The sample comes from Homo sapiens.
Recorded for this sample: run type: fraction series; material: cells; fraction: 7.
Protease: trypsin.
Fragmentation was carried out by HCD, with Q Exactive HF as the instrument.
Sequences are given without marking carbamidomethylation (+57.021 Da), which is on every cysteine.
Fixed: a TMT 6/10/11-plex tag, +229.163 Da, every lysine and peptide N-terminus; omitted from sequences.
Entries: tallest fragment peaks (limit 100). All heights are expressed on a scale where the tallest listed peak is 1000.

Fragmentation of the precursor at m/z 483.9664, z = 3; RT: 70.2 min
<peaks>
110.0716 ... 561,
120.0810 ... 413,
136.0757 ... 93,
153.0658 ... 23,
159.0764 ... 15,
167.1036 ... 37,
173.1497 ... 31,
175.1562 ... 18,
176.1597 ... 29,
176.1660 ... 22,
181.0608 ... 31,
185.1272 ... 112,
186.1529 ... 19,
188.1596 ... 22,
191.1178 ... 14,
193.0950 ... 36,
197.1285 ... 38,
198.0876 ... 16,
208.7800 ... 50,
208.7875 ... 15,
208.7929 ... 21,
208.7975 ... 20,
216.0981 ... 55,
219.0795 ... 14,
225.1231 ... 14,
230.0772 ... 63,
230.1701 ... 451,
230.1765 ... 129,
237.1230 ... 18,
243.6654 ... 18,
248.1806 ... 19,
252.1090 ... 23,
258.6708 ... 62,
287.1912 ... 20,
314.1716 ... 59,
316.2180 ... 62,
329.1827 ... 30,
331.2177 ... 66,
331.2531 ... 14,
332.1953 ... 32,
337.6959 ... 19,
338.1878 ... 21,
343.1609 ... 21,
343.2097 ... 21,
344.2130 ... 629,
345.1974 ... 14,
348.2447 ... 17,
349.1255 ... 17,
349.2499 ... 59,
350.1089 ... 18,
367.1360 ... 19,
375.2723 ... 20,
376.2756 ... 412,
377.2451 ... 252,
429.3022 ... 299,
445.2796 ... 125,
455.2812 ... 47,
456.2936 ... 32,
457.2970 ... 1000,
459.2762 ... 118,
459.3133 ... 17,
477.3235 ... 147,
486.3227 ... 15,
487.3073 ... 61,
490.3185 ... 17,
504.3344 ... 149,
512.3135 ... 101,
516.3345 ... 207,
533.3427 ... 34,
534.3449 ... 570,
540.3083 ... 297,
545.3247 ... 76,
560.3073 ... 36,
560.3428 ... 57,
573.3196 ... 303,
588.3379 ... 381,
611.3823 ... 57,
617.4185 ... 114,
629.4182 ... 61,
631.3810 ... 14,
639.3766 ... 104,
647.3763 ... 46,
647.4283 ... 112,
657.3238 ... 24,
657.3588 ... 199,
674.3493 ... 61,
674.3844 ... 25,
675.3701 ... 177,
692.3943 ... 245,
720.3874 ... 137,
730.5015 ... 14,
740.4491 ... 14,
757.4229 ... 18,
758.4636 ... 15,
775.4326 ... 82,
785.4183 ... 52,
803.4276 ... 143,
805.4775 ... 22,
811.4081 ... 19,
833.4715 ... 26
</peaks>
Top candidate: TQNFLIQK (confident)
Modifications: only the fixed ones | Precursor error: +1.2 ppm | Share of listed intensity explained: 26% | Bond coverage: 7 of 7 | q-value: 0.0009
Annotated peaks: 120.0810: imm(F) | 230.1701: intact tag | 331.2177: b(1) | 376.2756: y(1) | 459.2762: b(2) | 486.3227: y(2)-H2O | 487.3073: y(2)-NH3 | 504.3344: y(2) | 545.3247: a(3) | 560.3428: y(7)^2 | 573.3196: b(3) | 617.4185: y(3) | 692.3943: a(4) | 720.3874: b(4) | 730.5015: y(4) | 805.4775: a(5) | 833.4715: b(5)
Apparently also in the isolation window: NLMSQLGTK (3+), giving 457.2970: b(2) | 477.3235: y(2) | 534.3449: y(3) | 588.3379: b(3) | 647.4283: y(4) | 675.3701: b(4) | 803.4276: b(5)